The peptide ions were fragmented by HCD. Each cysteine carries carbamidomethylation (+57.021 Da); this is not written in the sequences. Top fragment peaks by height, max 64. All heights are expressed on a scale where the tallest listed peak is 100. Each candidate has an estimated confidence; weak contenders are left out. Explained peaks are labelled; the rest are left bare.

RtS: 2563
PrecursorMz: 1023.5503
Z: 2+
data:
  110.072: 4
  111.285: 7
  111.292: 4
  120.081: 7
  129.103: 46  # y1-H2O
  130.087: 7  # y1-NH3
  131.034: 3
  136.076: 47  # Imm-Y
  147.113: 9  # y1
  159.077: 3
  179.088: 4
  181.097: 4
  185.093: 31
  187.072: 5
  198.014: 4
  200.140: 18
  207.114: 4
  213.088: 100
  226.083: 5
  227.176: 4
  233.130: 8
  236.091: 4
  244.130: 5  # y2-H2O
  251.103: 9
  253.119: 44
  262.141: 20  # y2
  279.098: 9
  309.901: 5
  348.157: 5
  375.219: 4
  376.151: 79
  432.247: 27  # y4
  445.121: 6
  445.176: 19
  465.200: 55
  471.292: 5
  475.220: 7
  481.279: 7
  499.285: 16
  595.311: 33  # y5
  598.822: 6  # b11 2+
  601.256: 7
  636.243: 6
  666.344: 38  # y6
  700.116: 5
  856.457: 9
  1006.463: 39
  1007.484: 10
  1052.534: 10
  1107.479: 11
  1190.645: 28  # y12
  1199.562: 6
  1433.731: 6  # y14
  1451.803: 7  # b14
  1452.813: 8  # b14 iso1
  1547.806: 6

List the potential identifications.
VMRIINEPTAAAIAYGLDK
Certainty: very likely
Other contenders: none